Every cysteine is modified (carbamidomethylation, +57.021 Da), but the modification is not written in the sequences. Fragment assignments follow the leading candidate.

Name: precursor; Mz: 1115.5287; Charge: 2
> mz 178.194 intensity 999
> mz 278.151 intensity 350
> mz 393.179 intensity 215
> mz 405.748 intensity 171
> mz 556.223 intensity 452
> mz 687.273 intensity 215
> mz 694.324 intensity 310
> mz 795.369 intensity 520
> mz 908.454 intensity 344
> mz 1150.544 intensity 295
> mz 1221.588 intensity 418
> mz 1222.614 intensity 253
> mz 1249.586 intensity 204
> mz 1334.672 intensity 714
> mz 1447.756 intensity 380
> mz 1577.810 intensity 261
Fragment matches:
- y2, 278.151
- y3, 393.179
- y6, 694.324
- y7, 795.369
- y8, 908.454
- y10, 1150.544
- y11, 1221.588
- y12, 1334.672
- y13, 1447.756
ID: YSGSQMEILANQLTGLMDMK (confidence 90%)
Modified residues: none | Precursor error: -2.3 ppm | Matched intensity: 58% | Backbone bonds with an ion: 9 of 19 | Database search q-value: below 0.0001 | Protein: Sortilin-related receptor (SORL1, Q92673) | Protein positions: 989-1008 | Observed mass: 2229.043 Da | Order taken from the database: Y1-E7, N11-Q12, G15-M17, M19-K20

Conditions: Species sampled: Homo sapiens. The sample: material: retinal pigment epithelium, organelle-enriched fraction; clinical group: early AMD (Minnesota Grading System stage 2). The digesting enzyme was trypsin. Run on Orbitrap Fusion Lumos.